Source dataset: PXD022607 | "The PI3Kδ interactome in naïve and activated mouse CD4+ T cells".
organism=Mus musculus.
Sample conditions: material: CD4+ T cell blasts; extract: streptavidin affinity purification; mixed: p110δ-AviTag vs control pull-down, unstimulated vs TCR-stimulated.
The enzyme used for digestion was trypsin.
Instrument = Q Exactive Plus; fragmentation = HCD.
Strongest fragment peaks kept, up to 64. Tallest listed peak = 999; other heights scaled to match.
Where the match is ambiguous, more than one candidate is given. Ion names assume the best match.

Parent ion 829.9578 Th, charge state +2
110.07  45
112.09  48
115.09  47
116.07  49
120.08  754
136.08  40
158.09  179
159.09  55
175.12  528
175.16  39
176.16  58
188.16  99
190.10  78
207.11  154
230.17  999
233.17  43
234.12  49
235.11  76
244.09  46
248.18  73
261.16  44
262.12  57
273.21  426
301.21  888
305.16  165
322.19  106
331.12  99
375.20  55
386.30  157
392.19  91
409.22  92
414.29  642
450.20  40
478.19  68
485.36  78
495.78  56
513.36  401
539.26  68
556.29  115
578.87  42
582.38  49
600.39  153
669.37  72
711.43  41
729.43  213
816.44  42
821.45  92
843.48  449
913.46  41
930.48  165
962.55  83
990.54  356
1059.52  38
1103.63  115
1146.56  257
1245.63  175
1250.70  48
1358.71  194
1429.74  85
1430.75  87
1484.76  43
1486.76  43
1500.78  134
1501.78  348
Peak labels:
m/z 175.12: y1
m/z 322.19: y2
m/z 409.22: y3
m/z 556.29: y4
m/z 669.37: y5
m/z 816.44: y6
m/z 930.48: y7
m/z 1059.52: y8
m/z 1146.56: y9
m/z 1245.63: y10
m/z 1358.71: y11
m/z 301.21: b1
m/z 414.29: b2
m/z 513.36: b3
m/z 600.39: b4
m/z 729.43: b5
m/z 843.48: b6
m/z 990.54: b7
m/z 1103.63: b8
m/z 1250.70: b9
m/z 158.09: y1-NH3
m/z 305.16: y2-NH3
m/z 392.19: y3-NH3
m/z 539.26: y4-NH3
m/z 913.46: y7-NH3
m/z 582.38: b4-H2O
m/z 711.43: b5-H2O
m/z 273.21: a1
m/z 386.30: a2
m/z 485.36: a3
m/z 962.55: a7
m/z 821.45: precursor-NH3²⁺
m/z 207.11: FS-CO internal
m/z 233.17: FI-CO internal
m/z 234.12: NF-CO internal
m/z 235.11: FS internal
m/z 244.09: EN internal
m/z 261.16: FI internal
m/z 262.12: NF internal
m/z 331.12: SEN internal
m/z 375.20: NFI internal
m/z 478.19: SENF internal
m/z 112.09: Imm-R-NH3
m/z 120.08: Imm-F
m/z 230.17: whole tag
Putative IDs:
1. (tmt)-ALVSENFIFSFR - 0.99
Mods: a TMT 6/10/11-plex tag on the N-terminus; Formula: C76[13C]4H120N17[15N]O20; Theoretical neutral mass: 1657.9031 Da; Matched intensity: 86%; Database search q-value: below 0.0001; Protein: Interferon-induced very large GTPase 1 (Gvin1, Q80SU7); Position in protein: 1731-1742; Measured neutral mass: 1657.901 Da; Residues the ladder does not order: none